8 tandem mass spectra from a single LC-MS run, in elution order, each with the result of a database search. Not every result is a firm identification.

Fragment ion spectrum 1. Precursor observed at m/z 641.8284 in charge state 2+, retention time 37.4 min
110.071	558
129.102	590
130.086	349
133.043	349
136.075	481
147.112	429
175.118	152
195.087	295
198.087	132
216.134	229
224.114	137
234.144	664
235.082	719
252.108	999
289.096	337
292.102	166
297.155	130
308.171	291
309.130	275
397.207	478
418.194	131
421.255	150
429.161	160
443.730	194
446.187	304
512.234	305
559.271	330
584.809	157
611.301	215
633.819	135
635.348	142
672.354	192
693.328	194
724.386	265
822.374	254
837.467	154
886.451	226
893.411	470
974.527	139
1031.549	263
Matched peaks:
147.112,y_1+
234.144,y_2+
397.207,y_3+
512.234,y_4+
611.301,y_5+
724.386,y_6+
837.467,y_7+
974.527,y_8+
1031.549,y_9+
584.809,y_10++
252.108,b_2+
309.130,b_3+
446.187,b_4+
559.271,b_5+
672.354,b_6+
886.451,b_8+
443.730,b_8++
129.102,y_1-H2O+
130.086,y_1-NH3+
216.134,y_2-H2O+
235.082,b_2-NH3+
292.102,b_3-NH3+
429.161,b_4-NH3+
224.114,a_2+
418.194,a_4+
195.087,internal HG
308.171,internal GHI
421.255,internal GHIL
110.071,imm. H
136.075,imm. Y
Peptide: NHGHILVDYSK
How sure: near certain
Molecular formula: C57H87N17O17
Calculated monoisotopic mass: 1281.6466 Da
Precursor neutral mass: 1281.642 Da

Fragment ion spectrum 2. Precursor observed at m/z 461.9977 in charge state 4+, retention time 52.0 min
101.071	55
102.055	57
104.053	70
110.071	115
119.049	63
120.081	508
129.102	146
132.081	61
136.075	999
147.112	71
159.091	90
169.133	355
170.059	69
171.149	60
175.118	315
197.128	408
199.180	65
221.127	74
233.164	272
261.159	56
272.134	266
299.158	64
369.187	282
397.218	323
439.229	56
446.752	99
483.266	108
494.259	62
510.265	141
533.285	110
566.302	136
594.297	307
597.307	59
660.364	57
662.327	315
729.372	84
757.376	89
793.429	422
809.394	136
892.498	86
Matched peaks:
175.118,y_1+
597.307,y_4+
299.158,y_4++
793.429,y_6+
397.218,y_6++
892.498,y_7+
446.752,y_7++
272.134,b_2+
369.187,b_3+
594.297,b_5+
566.302,b_10-H2O++
169.133,internal PV-CO
197.128,internal PV
101.071,imm. Q
110.071,imm. H
136.075,imm. Y
Peptide: RDPPQYPVVPVH(cam)LDR
How sure: toss-up
Also possible: RDPPQYPVVPVHLD(cam)R, long shot
Same sequence; the site is what is uncertain.
Precursor neutral mass: 1843.962 Da

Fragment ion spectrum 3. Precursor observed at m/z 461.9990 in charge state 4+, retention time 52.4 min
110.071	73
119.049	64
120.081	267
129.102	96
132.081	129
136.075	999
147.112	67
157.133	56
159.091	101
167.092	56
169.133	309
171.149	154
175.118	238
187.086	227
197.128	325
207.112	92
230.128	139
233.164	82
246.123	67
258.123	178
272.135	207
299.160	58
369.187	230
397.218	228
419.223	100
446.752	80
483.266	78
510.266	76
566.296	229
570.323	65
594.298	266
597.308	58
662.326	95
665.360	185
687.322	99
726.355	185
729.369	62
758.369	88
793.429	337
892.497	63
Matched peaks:
175.118,y_1+
597.308,y_4+
299.160,y_4++
793.429,y_6+
397.218,y_6++
892.497,y_7+
446.752,y_7++
272.135,b_2+
369.187,b_3+
594.298,b_5+
566.296,b_10-H2O++
169.133,internal PV-CO
197.128,internal PV
110.071,imm. H
136.075,imm. Y
Peptide: RDPPQYPVVPVH(cam)LDR
How sure: toss-up
Also possible: RDPPQYPVVPVHLD(cam)R, long shot
Same sequence; the site is what is uncertain.
Precursor neutral mass: 1843.967 Da

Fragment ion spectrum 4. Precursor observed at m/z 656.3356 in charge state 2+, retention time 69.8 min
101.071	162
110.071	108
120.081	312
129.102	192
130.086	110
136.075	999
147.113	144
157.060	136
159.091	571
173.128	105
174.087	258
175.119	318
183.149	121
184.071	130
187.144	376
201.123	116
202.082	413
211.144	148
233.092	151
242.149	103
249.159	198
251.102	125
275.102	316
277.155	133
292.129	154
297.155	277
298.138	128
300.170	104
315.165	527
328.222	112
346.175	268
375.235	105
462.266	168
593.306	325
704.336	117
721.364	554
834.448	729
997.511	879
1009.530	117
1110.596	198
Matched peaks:
147.113,y_1+
462.266,y_4+
593.306,y_5+
297.155,y_5++
721.364,y_6+
834.448,y_7+
997.511,y_8+
1110.596,y_9+
202.082,b_2+
315.165,b_3+
129.102,y_1-H2O+
130.086,y_1-NH3+
704.336,y_6-NH3+
184.071,b_2-H2O+
298.138,b_3-NH3+
174.087,a_2+
277.155,internal LY
101.071,imm. Q
136.075,imm. Y
Peptide: NSLYLQMN(deam)SLK
How sure: very likely
Molecular formula: C57H94N14O19S
Calculated monoisotopic mass: 1310.6540 Da
Precursor neutral mass: 1310.657 Da

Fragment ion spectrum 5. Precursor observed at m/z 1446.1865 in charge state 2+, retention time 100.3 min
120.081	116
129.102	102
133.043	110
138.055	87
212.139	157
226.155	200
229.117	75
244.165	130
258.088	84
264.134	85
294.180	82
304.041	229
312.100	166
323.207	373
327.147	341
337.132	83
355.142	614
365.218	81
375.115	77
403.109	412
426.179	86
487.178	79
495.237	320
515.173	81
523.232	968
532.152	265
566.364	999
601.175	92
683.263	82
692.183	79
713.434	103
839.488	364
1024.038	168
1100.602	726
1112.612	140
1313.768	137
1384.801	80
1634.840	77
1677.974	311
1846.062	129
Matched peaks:
244.165,y_2+
566.364,y_5+
713.434,y_6+
1313.768,y_12+
1384.801,y_13+
1677.974,y_16+
839.488,y_16++
1846.062,y_18+
1100.602,y_21++
304.041,b_2+
403.109,b_3+
532.152,b_4+
692.183,b_5+
129.102,y_1-H2O+
226.155,y_2-H2O+
375.115,a_3+
229.117,internal VE
258.088,internal C(cam)P
294.180,internal PPV
323.207,internal PPK
355.142,internal C(cam)PP
365.218,internal APPV
426.179,internal PC(cam)PA
515.173,internal C(cam)PPC(cam)
523.232,internal PPC(cam)PA
120.081,imm. F
133.043,imm. C(cam)
Peptide: C(pyrocam)C(cam)VEC(cam)PPC(cam)PAPPVAGPSVFLFPPKPK
How sure: toss-up
Precursor neutral mass: 2890.358 Da

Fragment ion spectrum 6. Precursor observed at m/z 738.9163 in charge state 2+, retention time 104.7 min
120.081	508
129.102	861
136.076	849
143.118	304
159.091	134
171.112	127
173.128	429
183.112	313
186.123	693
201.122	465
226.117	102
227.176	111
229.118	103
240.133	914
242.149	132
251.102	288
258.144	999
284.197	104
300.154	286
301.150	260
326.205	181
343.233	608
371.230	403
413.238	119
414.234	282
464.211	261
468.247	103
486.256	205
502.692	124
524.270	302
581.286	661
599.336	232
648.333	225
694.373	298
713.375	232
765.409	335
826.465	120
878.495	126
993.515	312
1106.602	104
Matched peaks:
524.270,y_4+
581.286,y_5+
694.373,y_6+
765.409,y_7+
878.495,y_8+
993.515,y_9+
1106.602,y_10+
201.122,b_2+
258.144,b_3+
371.230,b_4+
599.336,b_6+
183.112,b_2-H2O+
240.133,b_3-H2O+
173.128,a_2+
343.233,a_4+
143.118,internal GL-CO
171.112,internal GL
186.123,internal GK
227.176,internal LL
229.118,internal LD
242.149,internal ALG
284.197,internal GLL
300.154,internal DLA
301.150,internal GKD
413.238,internal LDLA
414.234,internal LGKD
464.211,internal GKDY
136.076,imm. Y
Peptide: LSGLLDLALGKDYV
How sure: near certain
Molecular formula: C68H113N15O21
Calculated monoisotopic mass: 1475.8235 Da
Precursor neutral mass: 1475.818 Da

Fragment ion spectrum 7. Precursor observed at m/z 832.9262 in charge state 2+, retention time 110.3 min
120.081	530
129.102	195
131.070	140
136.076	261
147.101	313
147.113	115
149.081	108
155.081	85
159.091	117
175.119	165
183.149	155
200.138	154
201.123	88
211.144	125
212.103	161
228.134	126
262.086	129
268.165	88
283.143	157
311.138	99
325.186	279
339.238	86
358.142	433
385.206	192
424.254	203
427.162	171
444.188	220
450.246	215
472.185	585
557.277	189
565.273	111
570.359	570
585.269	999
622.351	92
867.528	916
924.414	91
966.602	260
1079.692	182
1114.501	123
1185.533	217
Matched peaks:
175.119,y_1+
450.246,y_3+
565.273,y_4+
1114.501,y_8+
1185.533,y_9+
129.102,a_2+
120.081,imm. F
Peptide: VGPLLAC(cam)LFEN(deam)QFR
How sure: likely
Precursor neutral mass: 1663.838 Da

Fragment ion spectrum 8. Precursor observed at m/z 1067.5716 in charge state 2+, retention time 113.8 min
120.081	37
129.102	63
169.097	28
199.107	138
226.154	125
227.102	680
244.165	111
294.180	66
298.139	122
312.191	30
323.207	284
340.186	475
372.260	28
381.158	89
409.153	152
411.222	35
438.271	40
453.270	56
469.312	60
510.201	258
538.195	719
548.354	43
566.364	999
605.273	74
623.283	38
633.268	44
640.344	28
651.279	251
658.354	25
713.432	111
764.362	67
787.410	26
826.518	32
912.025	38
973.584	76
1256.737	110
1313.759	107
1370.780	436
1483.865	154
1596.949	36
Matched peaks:
244.165,y_2+
372.260,y_3+
469.312,y_4+
566.364,y_5+
713.432,y_6+
826.518,y_7+
973.584,y_8+
1256.737,y_11+
1313.759,y_12+
1370.780,y_13+
1483.865,y_14+
1596.949,y_15+
912.025,y_17++
409.153,b_4+
538.195,b_5+
651.279,b_6+
764.362,b_7+
129.102,y_1-H2O+
226.154,y_2-H2O+
633.268,b_6-H2O+
381.158,a_4+
510.201,a_5+
623.283,a_6+
169.097,internal PA
199.107,internal PE-CO
227.102,internal PE
298.139,internal APE
323.207,internal PPK
340.186,internal PEL
411.222,internal APEL
453.270,internal PELL
120.081,imm. F
Peptide: C(pyrocam)PAPELLGGPSVFLFPPKPK
How sure: likely
Precursor neutral mass: 2133.129 Da

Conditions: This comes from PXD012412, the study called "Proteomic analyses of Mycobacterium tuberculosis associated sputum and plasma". Species in the dataset: Mycobacterium tuberculosis and Homo sapiens. Recorded for this sample: extract: FASP tryptic digest. The proteins underwent trypsin digestion. The instrument in this experiment was Q Exactive; ions were fragmented by HCD.